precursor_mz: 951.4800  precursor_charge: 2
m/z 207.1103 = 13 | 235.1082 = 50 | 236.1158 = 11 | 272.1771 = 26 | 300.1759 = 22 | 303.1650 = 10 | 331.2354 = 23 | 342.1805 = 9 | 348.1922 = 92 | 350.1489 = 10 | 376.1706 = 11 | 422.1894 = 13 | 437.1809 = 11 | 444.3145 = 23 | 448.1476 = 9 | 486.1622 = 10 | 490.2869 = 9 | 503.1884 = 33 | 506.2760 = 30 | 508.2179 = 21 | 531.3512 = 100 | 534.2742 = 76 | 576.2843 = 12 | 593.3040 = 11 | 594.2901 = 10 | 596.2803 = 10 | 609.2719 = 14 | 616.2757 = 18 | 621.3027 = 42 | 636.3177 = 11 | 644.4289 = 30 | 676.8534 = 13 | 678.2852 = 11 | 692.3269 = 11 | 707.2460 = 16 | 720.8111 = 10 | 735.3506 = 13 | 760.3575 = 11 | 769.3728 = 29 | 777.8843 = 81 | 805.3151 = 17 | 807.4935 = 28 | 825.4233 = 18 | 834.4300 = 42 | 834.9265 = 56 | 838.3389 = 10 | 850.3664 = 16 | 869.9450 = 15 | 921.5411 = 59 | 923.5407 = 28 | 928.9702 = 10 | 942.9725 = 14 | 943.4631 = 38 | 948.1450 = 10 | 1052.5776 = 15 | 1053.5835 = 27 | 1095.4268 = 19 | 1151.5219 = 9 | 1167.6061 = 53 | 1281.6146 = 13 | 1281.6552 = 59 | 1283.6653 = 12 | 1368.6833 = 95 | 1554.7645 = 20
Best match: YAIWSNDMNYLSLLAK
Probability correct: 99%
PTMs: none; Monoisotopic mass: 1900.9393 Da; Cleavages seen: 13 of 15; Order not shown by the fragments: L14-K16
Fragment matches: 331.2354 is y3 | 444.3145 is y4 | 531.3512 is y5 | 644.4289 is y6 | 807.4935 is y7 | 921.5411 is y8 | 1052.5776 is y9 | 1167.6061 is y10 | 1281.6552 is y11 | 1368.6833 is y12 | 1554.7645 is y13 | 777.8843 is y13^2+ | 834.4300 is y14^2+ | 869.9450 is y15^2+ | 235.1082 is b2 | 348.1922 is b3 | 534.2742 is b4 | 621.3027 is b5 | 735.3506 is b6 | 850.3664 is b7 | 769.3728 is y13-17^2+ | 825.4233 is y14-18^2+ | 207.1103 is a2 | 506.2760 is a4 | 593.3040 is a5 | 942.9725 is parent-17^2+ | 448.1476 is internal SNDM | 503.1884 is internal WSND | 834.9265 is y14^2+ isotope

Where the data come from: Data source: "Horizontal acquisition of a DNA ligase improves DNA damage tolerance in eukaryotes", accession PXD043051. Origin (species): Adineta vaga. Recorded for this sample: material: whole animal soluble protein extract. The peptides come from proteins digested with trypsin. The measurements were made on timsTOF Pro.